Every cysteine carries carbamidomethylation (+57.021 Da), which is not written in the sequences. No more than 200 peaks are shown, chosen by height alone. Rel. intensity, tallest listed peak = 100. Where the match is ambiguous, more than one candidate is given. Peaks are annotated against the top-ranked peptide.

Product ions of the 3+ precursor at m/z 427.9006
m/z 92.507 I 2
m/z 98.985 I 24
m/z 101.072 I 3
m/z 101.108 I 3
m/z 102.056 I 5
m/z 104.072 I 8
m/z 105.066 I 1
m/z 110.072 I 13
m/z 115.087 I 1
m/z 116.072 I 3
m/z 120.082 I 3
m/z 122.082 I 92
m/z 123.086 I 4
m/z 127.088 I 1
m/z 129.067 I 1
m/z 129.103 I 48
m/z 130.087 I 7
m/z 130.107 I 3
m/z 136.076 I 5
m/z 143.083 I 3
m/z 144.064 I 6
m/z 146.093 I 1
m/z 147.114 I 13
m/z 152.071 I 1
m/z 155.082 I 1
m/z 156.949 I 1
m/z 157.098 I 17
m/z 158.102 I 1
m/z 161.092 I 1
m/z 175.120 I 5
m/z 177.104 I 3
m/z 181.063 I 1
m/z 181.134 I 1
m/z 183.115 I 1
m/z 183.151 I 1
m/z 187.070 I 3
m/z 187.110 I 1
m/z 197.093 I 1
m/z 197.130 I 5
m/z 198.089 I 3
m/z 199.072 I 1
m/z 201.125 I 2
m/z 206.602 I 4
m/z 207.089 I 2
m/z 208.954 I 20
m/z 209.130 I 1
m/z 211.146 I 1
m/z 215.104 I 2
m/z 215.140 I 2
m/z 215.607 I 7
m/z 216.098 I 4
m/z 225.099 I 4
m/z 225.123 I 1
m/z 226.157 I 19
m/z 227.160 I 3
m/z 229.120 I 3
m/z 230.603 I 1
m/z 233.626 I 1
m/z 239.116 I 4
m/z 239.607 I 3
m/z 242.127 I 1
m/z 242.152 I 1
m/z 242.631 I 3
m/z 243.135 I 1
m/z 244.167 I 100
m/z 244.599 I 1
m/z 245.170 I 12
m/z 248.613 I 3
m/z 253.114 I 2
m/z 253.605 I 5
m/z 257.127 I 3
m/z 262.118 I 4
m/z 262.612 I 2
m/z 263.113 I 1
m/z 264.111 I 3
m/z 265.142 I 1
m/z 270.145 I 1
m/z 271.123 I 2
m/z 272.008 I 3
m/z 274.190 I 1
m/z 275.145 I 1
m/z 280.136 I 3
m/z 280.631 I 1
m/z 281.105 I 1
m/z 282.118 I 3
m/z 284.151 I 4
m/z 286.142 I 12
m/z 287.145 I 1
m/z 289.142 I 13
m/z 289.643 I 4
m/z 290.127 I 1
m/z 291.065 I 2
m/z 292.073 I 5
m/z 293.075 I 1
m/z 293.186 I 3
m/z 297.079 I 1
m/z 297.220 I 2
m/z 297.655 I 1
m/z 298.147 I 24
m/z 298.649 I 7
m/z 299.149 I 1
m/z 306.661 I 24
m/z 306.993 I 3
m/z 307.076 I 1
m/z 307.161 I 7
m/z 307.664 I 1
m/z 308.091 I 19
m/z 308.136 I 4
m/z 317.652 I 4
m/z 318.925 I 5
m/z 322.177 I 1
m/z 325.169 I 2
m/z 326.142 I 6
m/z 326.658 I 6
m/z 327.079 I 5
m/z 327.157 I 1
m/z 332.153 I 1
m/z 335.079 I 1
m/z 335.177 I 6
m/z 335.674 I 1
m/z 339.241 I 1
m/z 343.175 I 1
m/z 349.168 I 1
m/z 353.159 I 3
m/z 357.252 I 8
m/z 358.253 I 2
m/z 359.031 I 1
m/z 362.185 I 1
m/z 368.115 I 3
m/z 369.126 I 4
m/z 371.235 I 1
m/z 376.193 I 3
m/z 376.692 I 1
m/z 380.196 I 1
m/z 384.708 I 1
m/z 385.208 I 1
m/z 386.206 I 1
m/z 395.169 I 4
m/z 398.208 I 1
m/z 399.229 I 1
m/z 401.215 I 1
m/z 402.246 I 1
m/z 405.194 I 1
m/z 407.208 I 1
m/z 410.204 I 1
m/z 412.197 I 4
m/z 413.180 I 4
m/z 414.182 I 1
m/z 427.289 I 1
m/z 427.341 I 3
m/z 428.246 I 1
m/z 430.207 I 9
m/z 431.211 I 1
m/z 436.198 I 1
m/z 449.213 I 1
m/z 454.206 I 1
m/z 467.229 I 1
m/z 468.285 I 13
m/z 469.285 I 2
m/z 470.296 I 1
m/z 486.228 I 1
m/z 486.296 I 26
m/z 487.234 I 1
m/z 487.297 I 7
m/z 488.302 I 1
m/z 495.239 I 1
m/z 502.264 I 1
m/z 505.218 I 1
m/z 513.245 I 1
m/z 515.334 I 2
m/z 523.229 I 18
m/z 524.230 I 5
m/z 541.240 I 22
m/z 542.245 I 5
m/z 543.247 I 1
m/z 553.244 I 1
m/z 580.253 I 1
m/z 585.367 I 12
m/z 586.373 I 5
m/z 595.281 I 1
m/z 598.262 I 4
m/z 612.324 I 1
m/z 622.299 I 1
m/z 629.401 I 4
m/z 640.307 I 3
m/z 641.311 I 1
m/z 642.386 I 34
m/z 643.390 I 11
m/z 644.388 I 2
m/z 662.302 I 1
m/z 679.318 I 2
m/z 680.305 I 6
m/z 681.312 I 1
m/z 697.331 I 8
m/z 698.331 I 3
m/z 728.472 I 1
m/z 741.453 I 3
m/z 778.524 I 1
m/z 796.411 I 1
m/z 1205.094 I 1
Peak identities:
147.11  y1+
244.17  y2+
357.25  y3+
486.30  y4+
585.37  y5+
293.19  y5++
642.39  y6+
741.45  y7+
371.24  y7++
413.18  b4+
541.24  b5+
271.12  b5++
640.31  b6+
697.33  b7+
349.17  b7++
129.10  y1-H2O+
130.09  y1-NH3+
226.16  y2-H2O+
339.24  y3-H2O+
468.29  y4-H2O+
308.14  b3-H2O+
395.17  b4-H2O+
198.09  b4-H2O++
523.23  b5-H2O+
262.12  b5-H2O++
262.61  b5-NH3++
622.30  b6-H2O+
679.32  b7-H2O+
680.31  b7-NH3+
161.09  a2+
513.25  a5+
157.10  int(VG)
183.15  int(IP-CO)
201.13  int(VE-CO)
207.09  int(HS-H2O)
211.15  int(IP)
215.14  int(EI-CO)
216.10  int(SQ)
225.10  int(HS)
225.12  int(EI-H2O)
229.12  int(VE)
239.12  int(TH)
243.14  int(EI)
286.14  int(GVE)
353.16  int(HSQ)
385.21  int(VGVE)
399.23  int(GVEI)
454.21  int(THSQ)
101.07  imm(Q)
101.11  imm(K)
102.06  imm(E)
110.07  imm(H)
130.11  y1-H2O+ M+1
158.10  int(VG) M+1
227.16  y2-H2O+ M+1
245.17  y2+ M+1
263.11  b5-NH3++ M+1
287.15  int(GVE) M+1
358.25  y3+ M+1
414.18  b4+ M+1
469.29  y4-H2O+ M+1
487.30  y4+ M+1
488.30  y4+ M+2
524.23  b5-H2O+ M+1
542.25  b5+ M+1
543.25  b5+ M+2
586.37  y5+ M+1
641.31  b6+ M+1
643.39  y6+ M+1
644.39  y6+ M+2
681.31  b7-NH3+ M+1
698.33  b7+ M+1
Proposed peptide: STHSQVGVEIPK
Assignment confidence: 0.99
Modified residues: none
Molecular formula: C55H92N16O19
Calculated monoisotopic mass: 1280.6725 Da
Precursor error: +5.8 ppm
Backbone bonds with an ion: 8 of 11
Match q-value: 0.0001
Measured neutral mass: 1280.680 Da
Stretches of unproven order: S1-S4

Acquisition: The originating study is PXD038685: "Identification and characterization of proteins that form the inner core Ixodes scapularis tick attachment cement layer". The study's record names Ixodes scapularis and Oryctolagus cuniculus. The sample: extract: urea protein extract, trypsin digest. Enzyme used for proteolysis: trypsin. The experiment used Q Exactive HF as its mass spectrometer.